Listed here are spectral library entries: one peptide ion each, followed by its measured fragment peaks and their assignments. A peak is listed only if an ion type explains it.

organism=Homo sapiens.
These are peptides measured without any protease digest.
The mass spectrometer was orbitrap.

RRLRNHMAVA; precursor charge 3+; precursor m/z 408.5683
mass_to_charge = 110.071, abundance = 85, ion = imm. H
mass_to_charge = 157.108, abundance = 14, ion = b2^2
mass_to_charge = 189.123, abundance = 43, ion = y2
mass_to_charge = 203.085, abundance = 30, ion = int(MA)
mass_to_charge = 340.209, abundance = 35, ion = b5-NH3^2
mass_to_charge = 679.411, abundance = 14, ion = b5-NH3
mass_to_charge = 696.438, abundance = 121, ion = b5
mass_to_charge = 805.500, abundance = 496, ion = a6
mass_to_charge = 816.469, abundance = 649, ion = b6-NH3
mass_to_charge = 833.496, abundance = 999, ion = b6
mass_to_charge = 936.541, abundance = 708, ion = a7
mass_to_charge = 947.511, abundance = 184, ion = b7-NH3
mass_to_charge = 964.536, abundance = 934, ion = b7
mass_to_charge = 1007.579, abundance = 693, ion = a8
mass_to_charge = 1018.548, abundance = 310, ion = b8-NH3
mass_to_charge = 1035.573, abundance = 753, ion = b8
mass_to_charge = 1223.689, abundance = 78, ion = prec
Posterior probability: 98%